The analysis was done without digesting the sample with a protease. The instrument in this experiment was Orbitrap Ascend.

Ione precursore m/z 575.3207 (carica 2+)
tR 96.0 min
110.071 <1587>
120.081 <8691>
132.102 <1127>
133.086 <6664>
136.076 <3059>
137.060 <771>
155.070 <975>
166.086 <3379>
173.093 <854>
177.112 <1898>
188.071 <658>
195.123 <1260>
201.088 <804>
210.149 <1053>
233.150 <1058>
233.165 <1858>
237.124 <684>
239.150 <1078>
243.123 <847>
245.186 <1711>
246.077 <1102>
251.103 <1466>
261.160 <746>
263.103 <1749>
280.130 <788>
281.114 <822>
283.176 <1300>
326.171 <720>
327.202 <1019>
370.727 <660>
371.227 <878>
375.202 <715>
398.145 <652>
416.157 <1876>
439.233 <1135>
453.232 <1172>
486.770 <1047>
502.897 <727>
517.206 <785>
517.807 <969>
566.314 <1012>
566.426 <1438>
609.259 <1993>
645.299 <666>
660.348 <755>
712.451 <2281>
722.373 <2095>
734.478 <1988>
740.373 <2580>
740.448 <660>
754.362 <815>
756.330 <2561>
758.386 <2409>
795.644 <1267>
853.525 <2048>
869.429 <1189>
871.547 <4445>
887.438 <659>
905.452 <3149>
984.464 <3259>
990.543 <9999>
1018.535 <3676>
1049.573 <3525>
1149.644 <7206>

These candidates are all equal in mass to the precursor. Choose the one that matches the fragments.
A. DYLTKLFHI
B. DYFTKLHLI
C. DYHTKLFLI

Answer: C, DYHTKLFLI. For the b and y ions, the match counts are 4 for A, 7 for B and 12 for C.

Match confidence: 99%
Fragment annotation:
110.07: imm H
120.08: imm F
132.10: y1
136.08: imm Y
245.19: y2
251.10: a2
398.15: b3-H2O
416.16: b3
453.23: b7++
517.21: b4
517.81: y8++
566.31: p-H2O++
645.30: b5
734.48: y6
740.37: b6-H2O
758.39: b6
853.53: y7-H2O
871.55: y7
887.44: b7-H2O
905.45: b7
990.54: a8
1018.54: b8